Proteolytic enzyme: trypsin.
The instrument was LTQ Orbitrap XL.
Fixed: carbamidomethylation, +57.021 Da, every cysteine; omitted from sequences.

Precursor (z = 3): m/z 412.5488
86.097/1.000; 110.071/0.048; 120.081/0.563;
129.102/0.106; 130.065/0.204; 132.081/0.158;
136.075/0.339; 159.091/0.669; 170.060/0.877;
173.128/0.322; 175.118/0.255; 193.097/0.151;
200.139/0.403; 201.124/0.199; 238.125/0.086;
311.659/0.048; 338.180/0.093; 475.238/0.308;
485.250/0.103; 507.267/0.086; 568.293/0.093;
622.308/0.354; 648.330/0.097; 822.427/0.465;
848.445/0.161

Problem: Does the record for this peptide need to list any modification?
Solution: No, none to report.

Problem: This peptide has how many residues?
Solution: 9 amino acid residues.

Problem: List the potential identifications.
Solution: WNISLFHYR
Confidence: near certain, 99%

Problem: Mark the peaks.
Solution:
86.097 → Imm-L/I
159.091 → Imm-W
120.081 → Imm-F
822.427 → y6+
622.308 → y4+
136.075 → Imm-Y
173.128 → internal-IS-CO
475.238 → y3+
175.118 → y1+
201.124 → internal-IS
485.250 → internal-SLFH
338.180 → y2+
238.125 → y3++
110.071 → Imm-H
311.659 → y4++